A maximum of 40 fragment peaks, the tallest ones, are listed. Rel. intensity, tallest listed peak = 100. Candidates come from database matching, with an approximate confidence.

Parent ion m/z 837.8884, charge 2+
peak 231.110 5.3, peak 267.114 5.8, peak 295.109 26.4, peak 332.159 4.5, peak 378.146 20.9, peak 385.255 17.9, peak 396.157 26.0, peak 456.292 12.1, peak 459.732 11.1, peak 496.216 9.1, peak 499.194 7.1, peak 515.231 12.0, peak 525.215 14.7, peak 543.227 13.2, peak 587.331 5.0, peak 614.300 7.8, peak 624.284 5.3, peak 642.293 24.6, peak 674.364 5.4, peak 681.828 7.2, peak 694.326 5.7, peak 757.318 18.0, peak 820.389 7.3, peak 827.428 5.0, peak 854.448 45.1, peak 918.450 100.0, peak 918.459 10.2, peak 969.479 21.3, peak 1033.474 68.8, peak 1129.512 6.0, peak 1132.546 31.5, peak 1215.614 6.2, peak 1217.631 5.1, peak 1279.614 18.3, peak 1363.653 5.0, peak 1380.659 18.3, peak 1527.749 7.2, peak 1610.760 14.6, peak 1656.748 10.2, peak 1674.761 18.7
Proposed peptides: {"M(ox)FTFVDPM(ox)SMAPLR": "99%"}
Formula: C74H115N17O21S3 | Neutral mass: 1673.762 Da
Ions assigned:
peak 231.110 5.3 b2-CH4SO+, peak 267.114 5.8 a2+, peak 295.109 26.4 b2+, peak 332.159 4.5 b3-CH4SO+, peak 378.146 20.9 b3-H2O+, peak 385.255 17.9 y3+, peak 396.157 26.0 b3+, peak 456.292 12.1 y4+, peak 459.732 11.1 y8++, peak 496.216 9.1 n/a, peak 499.194 7.1 n/a, peak 515.231 12.0 a4+, peak 525.215 14.7 b4-H2O+, peak 543.227 13.2 b4+, peak 587.331 5.0 y5+, peak 614.300 7.8 a5+, peak 624.284 5.3 b5-H2O+, peak 642.293 24.6 b5+, peak 674.364 5.4 y6+, peak 681.828 7.2 y12-H2O++, peak 694.326 5.7 n/a, peak 757.318 18.0 b6+, peak 820.389 7.3 n/a, peak 827.428 5.0 n/a, peak 854.448 45.1 y8-CH4SO+, peak 918.450 100.0 y8+, peak 918.459 10.2 n/a, peak 969.479 21.3 y9-CH4SO+, peak 1033.474 68.8 y9+, peak 1129.512 6.0 n/a, peak 1132.546 31.5 y10+, peak 1215.614 6.2 y11-CH4SO+, peak 1217.631 5.1 n/a, peak 1279.614 18.3 y11+, peak 1363.653 5.0 n/a, peak 1380.659 18.3 y12+, peak 1527.749 7.2 n/a, peak 1610.760 14.6 n/a, peak 1656.748 10.2 n/a, peak 1674.761 18.7 parent+

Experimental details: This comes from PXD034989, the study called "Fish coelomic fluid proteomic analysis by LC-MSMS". Whole fluids stacked on NuPAGE gel and in-gel trypsin digested; HPLC fractions digested in solution. nanoLC on Aurora C18 column with 120 min (fluids) or 40 min (fractions) gradient, timsTOF Pro PASEF DDA. Peptides were produced with trypsin as the protease. The data come from timsTOF Pro.